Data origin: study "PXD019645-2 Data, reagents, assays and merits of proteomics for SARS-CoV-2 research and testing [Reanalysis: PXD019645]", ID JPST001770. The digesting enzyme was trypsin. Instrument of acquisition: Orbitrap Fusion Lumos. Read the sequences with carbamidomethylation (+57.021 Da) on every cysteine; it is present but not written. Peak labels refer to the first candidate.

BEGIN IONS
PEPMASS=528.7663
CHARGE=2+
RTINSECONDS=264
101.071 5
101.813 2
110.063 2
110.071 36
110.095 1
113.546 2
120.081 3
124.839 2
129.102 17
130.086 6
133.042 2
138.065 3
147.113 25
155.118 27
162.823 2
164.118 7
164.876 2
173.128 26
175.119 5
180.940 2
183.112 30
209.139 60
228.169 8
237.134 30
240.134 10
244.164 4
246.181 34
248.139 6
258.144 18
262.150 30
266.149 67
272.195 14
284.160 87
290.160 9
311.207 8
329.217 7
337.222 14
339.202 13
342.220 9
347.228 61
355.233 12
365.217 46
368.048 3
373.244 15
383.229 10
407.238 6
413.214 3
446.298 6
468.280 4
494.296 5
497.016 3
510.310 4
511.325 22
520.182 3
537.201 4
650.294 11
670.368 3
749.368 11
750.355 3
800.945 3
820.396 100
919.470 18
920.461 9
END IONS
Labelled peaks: 175.119: y1+; 262.150: y2+; 537.201: y4+; 650.294: y5+; 749.368: y6+; 820.396: y7+; 919.470: y8+; 237.134: b2+; 407.238: b4+; 520.182: y4-NH3+; 290.160: b3-H2O+; 209.139: a2+; 110.071: H immonium; 133.042: C(cam) immonium
Likeliest peptide: HVAVICDSR
Match probability: 99%
Mods: only the fixed ones; Matched intensity: 32%; Backbone bonds with an ion: 7 of 8; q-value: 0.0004; Stretches of unproven order: C6-D7